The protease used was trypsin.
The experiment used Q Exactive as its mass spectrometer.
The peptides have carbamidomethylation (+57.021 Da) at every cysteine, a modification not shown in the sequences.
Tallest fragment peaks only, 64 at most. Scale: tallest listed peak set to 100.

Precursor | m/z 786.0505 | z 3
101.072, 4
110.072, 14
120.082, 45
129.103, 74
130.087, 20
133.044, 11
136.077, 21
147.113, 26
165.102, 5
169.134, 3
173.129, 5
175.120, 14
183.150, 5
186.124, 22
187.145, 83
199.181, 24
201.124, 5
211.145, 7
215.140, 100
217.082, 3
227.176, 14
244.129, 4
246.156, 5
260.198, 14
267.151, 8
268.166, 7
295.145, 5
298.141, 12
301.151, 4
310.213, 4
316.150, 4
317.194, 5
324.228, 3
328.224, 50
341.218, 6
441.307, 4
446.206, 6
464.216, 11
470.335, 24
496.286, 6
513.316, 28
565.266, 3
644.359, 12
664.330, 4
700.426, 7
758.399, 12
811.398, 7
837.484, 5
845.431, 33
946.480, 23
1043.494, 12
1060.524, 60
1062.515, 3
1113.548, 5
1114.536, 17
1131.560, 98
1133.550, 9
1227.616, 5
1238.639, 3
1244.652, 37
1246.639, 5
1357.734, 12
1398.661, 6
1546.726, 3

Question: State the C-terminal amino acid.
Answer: K (lysine).

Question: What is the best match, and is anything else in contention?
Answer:
1. YGKDTVFFCTNDAHTEPLLK [confident, 99%]

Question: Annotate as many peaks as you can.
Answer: 110.072 imm H, 120.082 imm F, 129.103 y1-H2O, 130.087 y1-NH3, 133.044 imm C(cam), 136.077 imm Y, 147.113 y1, 187.145 y3^2, 260.198 y2, 298.141 int(DTV-H2O), 301.151 int(GKD), 316.150 int(DTV), 324.228 int(PLL), 446.206 b4-H2O, 464.216 b4, 470.335 y4, 565.266 b5, 664.330 b6, 700.426 y6, 811.398 b7, 837.484 y7, 1238.639 y11, 1398.661 y12
Looks chimeric with: TILIANTSNMPVAAR (2+, m/z 786.44): 175.120 y1, 215.140 b2, 246.156 y2, 317.194 y3, 328.224 b3, 441.307 b4, 513.316 y5, 644.359 y6, 758.399 y7, 845.431 y8, 946.480 y9, 1060.524 y10, 1131.560 y11, 1244.652 y12, 1357.734 y13